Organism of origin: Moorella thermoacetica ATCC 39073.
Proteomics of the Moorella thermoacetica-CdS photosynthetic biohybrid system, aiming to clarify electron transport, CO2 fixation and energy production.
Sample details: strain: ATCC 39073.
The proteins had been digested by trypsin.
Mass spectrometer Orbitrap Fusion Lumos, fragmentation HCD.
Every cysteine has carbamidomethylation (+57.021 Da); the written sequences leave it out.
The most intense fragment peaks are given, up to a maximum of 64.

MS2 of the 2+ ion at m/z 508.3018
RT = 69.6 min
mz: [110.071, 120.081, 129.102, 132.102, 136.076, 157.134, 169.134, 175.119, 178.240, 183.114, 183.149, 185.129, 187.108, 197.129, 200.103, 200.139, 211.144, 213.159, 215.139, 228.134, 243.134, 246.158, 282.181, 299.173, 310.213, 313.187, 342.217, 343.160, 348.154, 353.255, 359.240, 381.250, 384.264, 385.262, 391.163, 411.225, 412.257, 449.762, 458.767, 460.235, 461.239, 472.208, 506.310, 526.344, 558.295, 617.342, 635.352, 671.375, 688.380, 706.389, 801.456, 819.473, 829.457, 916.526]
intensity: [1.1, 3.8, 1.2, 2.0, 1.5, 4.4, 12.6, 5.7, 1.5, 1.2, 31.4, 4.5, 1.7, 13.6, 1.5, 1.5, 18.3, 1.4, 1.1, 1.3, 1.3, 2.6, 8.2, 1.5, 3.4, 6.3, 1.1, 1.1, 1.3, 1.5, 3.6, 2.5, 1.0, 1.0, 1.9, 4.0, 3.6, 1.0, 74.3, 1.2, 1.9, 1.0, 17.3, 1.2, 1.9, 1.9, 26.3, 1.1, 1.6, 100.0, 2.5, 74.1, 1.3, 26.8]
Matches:
1) VPLAEFIAR, probability 0.99
Modifications: none
Theoretical neutral mass: 1014.5862 Da
Precursor error: +2.8 ppm
Backbone bonds with an ion: 8 of 8
Neutral mass: 1014.589 Da
Annotation: 120.08 imm. F, 157.13 int. LA-CO, 169.13 a2, 175.12 y1, 183.15 int. PL-CO, 185.13 int. LA, 197.13 b2, 211.14 int. PL, 246.16 y2, 282.18 int. PLA, 310.21 b3, 342.22 y3-NH3, 348.15 int. AEF, 353.26 a4, 359.24 y3, 381.25 b4, 411.23 int. PLAE, 449.76 y8-H2O^2, 458.77 y8^2, 461.24 int. LAEF, 506.31 y4, 558.30 int. PLAEF, 617.34 y5-H2O, 635.35 y5, 671.38 int. PLAEFI, 688.38 y6-H2O, 706.39 y6, 801.46 y7-H2O, 819.47 y7, 916.53 y8